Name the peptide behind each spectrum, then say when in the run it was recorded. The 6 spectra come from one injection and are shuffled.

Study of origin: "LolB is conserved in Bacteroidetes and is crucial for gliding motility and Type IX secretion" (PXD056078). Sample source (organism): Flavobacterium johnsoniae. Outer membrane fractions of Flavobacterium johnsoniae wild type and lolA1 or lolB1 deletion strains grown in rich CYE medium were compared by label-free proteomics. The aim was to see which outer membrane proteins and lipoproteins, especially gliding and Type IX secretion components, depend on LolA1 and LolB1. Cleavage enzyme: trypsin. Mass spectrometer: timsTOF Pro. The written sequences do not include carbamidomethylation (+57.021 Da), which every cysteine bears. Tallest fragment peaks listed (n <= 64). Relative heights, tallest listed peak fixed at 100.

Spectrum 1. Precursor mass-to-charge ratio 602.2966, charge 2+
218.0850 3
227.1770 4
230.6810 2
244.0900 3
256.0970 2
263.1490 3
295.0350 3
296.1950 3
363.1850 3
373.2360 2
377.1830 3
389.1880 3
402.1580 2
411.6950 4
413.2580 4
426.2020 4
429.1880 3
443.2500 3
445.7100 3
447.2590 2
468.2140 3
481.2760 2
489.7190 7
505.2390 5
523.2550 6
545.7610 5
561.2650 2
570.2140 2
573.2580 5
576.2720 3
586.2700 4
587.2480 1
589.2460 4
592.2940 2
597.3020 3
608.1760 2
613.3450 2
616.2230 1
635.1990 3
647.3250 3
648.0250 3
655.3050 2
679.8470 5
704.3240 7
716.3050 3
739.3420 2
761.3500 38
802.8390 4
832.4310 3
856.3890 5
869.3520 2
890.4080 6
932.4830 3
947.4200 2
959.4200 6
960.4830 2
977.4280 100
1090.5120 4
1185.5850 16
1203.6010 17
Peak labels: y4 = 505.2390; y5 +A = 576.2720; y7 +GA = 704.3240; y8 +G = 761.3500; y9 +E = 890.4080; y9++ = 445.7100; y10 +S = 977.4280; y11 +I = 1090.5120; y11++ = 545.7610; b2 +II = 227.1770; b4 +SE = 443.2500; y10-H2O = 959.4200; b3-H2O = 296.1950; prec = 1203.6010
ID: IISEGGAAENSR
Match confidence: 0.90
Next best: none close
RT: 12.6 min

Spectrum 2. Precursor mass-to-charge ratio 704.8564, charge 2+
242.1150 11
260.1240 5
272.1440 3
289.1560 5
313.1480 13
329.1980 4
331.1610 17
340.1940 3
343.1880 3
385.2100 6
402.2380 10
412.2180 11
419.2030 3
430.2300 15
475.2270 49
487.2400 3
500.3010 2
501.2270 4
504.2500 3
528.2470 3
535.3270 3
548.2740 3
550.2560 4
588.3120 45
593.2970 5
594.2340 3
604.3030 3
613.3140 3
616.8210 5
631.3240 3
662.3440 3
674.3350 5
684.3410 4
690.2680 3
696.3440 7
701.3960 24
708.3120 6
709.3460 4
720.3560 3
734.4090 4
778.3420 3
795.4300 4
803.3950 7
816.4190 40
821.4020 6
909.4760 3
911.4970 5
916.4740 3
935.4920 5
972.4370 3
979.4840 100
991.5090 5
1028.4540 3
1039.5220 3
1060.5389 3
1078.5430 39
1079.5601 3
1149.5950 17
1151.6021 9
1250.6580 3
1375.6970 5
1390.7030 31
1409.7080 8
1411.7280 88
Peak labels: y4 = 475.2270; y5 +L = 588.3120; y6 +L = 701.3960; y7 +D = 816.4190; y8 +Y = 979.4840; y9 +V = 1078.5430; y10 +A = 1149.5950; b3 +TGT = 260.1240; b4 +A = 331.1610; b5 +V = 430.2300; b6 +Y = 593.2970; b7 +D = 708.3120; b8 +L = 821.4020; b10 +LG = 991.5090; y9-H2O = 1060.5389; y11-H2O++ = 616.8210; b3-H2O = 242.1150; b4-H2O = 313.1480; b5-H2O = 412.2180; b8-H2O = 803.3950; b9-H2O = 916.4740; prec-NH3++ = 696.3440
ID: TGTAVYDLLGENR
Match confidence: 0.99
Next best: none close
RT: 38.0 min

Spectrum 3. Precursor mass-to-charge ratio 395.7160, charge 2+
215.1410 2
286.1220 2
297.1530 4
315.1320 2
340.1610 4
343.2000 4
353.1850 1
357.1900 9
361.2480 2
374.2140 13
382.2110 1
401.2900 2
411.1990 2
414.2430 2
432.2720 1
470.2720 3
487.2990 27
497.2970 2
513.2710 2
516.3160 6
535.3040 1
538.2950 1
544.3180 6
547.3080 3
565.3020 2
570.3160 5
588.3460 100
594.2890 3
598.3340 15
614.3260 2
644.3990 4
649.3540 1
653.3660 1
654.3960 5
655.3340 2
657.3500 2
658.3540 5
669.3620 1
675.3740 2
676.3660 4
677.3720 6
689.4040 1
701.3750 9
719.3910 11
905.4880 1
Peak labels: y3 +QAR = 374.2140; y4 +I = 487.2990; y5 +T = 588.3460; y6 +M = 719.3910; y3-NH3 = 357.1900; y4-NH3 = 470.2720; y6-H2O = 701.3750; b3-H2O = 286.1220; internal TI = 215.1410; internal TIQ = 343.2000
ID: AMTIQAR
Match confidence: 0.99
Next best: none close
RT: 15.7 min

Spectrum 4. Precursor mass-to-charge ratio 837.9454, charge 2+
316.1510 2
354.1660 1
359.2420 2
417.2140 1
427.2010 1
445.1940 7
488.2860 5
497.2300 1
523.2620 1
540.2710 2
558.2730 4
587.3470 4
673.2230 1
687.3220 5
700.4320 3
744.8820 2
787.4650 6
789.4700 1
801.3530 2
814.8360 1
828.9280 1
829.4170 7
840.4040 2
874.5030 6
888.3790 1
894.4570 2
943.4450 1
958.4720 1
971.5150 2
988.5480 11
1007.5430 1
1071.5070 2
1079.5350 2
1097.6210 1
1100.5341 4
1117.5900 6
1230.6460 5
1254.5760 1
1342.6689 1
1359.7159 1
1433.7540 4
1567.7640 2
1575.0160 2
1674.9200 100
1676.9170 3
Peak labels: y3 +ALR = 359.2420; y4 +E = 488.2860; y5 +V = 587.3470; y6 +I = 700.4320; y7 +S = 787.4650; y8 +S = 874.5030; y9 +N = 988.5480; y10 +E = 1117.5900; y11 +L = 1230.6460; y12 +E = 1359.7159; y13++ +E = 744.8820; b3 +SVE = 316.1510; b4 +E = 445.1940; b5 +L = 558.2730; b6 +E = 687.3220; b7 +N = 801.3530; b8 +S = 888.3790; y9-NH3 = 971.5150; y12-NH3 = 1342.6689; b5-H2O = 540.2710; prec-H2O++ = 828.9280; prec-NH3++ = 829.4170
ID: SVEELENSSIVEALR
Match confidence: 0.90
Next best: none close
RT: 42.3 min

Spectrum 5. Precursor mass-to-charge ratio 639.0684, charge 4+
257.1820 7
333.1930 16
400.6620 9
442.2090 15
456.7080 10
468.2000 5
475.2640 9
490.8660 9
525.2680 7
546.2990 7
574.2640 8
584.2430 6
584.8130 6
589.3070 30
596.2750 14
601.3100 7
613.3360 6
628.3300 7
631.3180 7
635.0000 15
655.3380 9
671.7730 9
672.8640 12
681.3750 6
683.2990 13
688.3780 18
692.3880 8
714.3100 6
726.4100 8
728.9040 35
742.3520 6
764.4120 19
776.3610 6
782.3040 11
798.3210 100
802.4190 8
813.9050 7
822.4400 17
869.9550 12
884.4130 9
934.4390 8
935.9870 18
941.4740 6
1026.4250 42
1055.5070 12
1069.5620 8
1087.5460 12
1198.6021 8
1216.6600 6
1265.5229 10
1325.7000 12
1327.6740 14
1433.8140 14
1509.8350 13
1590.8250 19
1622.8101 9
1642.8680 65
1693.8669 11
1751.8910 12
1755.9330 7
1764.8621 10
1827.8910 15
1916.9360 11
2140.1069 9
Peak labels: y2 +WK = 333.1930; y4 +AA = 475.2640; y5 +N = 589.3070; y6 +V = 688.3780; y7 +N = 802.4190; y10 +GLD = 1087.5460; y13++ +IQK = 728.9040; y14++ +A = 764.4120; y15 +D = 1642.8680; y16 +L = 1755.9330; y17++ +D = 935.9870; b4 = 468.2000; b6 +SQ = 683.2990; b7 +D = 798.3210; b9 +LD = 1026.4250; y10-H2O = 1069.5620; y11-NH3 = 1198.6021; y12-H2O = 1325.7000; y14-H2O = 1509.8350; y16-NH3++ = 869.9550
ID: MAHQSQDLDAIQKGLDNVNAAWK
Match confidence: 0.99
Next best: none close
RT: 38.9 min

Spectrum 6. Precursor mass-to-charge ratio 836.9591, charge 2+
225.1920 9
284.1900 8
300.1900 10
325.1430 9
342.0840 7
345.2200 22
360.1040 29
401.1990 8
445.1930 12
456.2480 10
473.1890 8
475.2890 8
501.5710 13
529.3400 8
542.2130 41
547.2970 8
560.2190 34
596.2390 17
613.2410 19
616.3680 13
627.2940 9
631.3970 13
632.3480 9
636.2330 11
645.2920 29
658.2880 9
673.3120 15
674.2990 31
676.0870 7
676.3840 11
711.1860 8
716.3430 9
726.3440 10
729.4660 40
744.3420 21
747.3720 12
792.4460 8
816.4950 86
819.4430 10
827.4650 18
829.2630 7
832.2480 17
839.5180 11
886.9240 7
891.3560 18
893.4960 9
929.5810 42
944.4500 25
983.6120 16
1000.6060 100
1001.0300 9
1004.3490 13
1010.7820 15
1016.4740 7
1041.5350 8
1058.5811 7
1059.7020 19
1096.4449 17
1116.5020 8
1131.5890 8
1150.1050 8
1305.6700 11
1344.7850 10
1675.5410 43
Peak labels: y3 +GIR = 345.2200; y5 +AL = 529.3400; y6 +S = 616.3680; y7 +L = 729.4660; y8 +S = 816.4950; y9 +L = 929.5810; y10 +A = 1000.6060; b4 = 445.1930; b5 +D = 560.2190; b6 +I = 673.3120; b7 +A = 744.3420; b9 +LS = 944.4500; b5-H2O = 542.2130; b7-H2O = 726.3440; a7 = 716.3430; internal EDD = 360.1040; internal LEDD = 473.1890
ID: SLEDDIALSLSALGIR
Match confidence: 0.99
Next best: none close
RT: 64.9 min